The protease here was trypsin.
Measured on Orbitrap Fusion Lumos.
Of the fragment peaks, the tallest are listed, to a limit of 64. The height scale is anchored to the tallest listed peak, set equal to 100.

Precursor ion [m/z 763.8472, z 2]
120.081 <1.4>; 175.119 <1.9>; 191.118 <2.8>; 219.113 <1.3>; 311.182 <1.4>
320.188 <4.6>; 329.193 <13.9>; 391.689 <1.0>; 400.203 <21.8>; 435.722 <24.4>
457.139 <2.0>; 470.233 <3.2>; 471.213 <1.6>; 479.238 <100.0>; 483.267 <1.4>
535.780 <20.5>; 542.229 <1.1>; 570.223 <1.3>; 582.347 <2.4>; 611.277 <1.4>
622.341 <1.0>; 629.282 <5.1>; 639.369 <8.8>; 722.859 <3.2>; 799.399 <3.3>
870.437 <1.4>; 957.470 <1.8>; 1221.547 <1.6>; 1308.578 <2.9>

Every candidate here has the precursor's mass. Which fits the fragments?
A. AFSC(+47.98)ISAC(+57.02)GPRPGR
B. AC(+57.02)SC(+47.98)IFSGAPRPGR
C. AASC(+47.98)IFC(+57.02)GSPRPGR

Answer: A
Matched b and y ions per candidate: 17 for A, 3 for B and 3 for C.

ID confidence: 90%
Explained peaks: y9++ (479.24), y8++ (435.72), y7++ (400.20), y10++ (535.78), y3 (329.19), y6 (639.37), y7 (799.40), y9-H2O++ (470.23), y12 (1308.58), a2 (191.12), y5 (582.35), b4 (457.14), y1 (175.12), y9 (957.47), y11 (1221.55), internal-C(+57.02)GPR (471.21), y11++ (611.28), y8 (870.44), y3-H2O (311.18), imm F (120.08), b2 (219.11), b5 (570.22), a5 (542.23), y7-NH3++ (391.69), y6-NH3 (622.34)